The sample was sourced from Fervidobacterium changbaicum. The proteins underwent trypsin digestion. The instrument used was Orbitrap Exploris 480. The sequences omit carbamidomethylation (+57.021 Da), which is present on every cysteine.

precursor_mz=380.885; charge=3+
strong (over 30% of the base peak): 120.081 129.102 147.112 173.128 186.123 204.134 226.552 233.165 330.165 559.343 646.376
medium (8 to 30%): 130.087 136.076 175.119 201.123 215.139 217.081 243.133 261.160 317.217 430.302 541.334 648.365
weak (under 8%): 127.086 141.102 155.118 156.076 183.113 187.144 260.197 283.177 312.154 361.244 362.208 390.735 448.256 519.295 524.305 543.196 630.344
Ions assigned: 147.112 y1, 260.197 y2, 361.244 y3, 524.305 y4, 390.735 y6 2+, 129.102 y1-H2O, 130.087 y1-NH3, 186.123 a2, 120.081 imm. F, 136.076 imm. Y
Call: NVFKQYTLK
P(correct): 99%
Matched intensity: 29%
Protein: AAA family ATPase (CBS1_00895, A0ABX5QPW9)
Precursor neutral mass: 1139.633 Da
Residues the ladder does not order: N1-F3, K4-Q5